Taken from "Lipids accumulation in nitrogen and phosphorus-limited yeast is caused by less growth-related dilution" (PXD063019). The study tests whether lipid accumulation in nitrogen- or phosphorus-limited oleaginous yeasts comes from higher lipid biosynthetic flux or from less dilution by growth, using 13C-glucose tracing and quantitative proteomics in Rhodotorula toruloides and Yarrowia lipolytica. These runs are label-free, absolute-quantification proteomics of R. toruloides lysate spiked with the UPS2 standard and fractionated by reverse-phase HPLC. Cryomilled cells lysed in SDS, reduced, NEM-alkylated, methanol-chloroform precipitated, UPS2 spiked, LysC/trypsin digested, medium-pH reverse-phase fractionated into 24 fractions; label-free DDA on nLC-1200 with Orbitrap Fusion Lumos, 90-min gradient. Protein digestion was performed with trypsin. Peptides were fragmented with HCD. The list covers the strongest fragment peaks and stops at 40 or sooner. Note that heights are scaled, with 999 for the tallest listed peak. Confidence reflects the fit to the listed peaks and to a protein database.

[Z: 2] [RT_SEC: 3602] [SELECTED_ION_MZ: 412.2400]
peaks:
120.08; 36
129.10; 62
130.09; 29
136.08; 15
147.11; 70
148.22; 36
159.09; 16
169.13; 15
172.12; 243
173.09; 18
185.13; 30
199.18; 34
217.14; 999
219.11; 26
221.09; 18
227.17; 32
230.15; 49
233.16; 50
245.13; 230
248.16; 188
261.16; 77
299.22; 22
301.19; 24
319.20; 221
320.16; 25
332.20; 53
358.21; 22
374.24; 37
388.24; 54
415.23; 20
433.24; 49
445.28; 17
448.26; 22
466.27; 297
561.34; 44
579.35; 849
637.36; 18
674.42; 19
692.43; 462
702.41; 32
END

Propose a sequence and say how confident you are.
MLLFATK (confidence 99%)

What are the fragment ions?
217.14 a2, 579.35 y5, 692.43 y6, 466.27 y4, 245.13 b2, 319.20 y3, 248.16 y2, 261.16 int LF, 147.11 y1, 129.10 y1-H2O, 332.20 int LFA, 233.16 int LF-CO, 230.15 y2-H2O, 433.24 int LFAT, 561.34 y5-H2O, 374.24 int LLF, 120.08 imm. F, 199.18 int LL-CO, 227.17 int LL, 130.09 y1-NH3, 219.11 int FA, 320.16 int FAT, 301.19 y3-H2O, 358.21 b3, 448.26 y4-H2O, 674.42 y6-H2O, 173.09 int AT, 445.28 int LLFA

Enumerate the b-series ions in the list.
b2 and b3.

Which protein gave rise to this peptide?
Aldehyde dehydrogenase (Rt10032_c03g1699, A0A511KBG5, Rhodotorula toruloides), residues 474 to 480; the same sequence is also encoded elsewhere (other genes: 1).

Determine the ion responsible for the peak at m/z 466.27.
At m/z 466.27: y4, corresponding to the last 4 residues (FATK), charge 1+.

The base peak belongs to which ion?
Ion: a2. m/z: 217.14. Corresponds to the first 2 residues (ML), charge 1+, minus CO.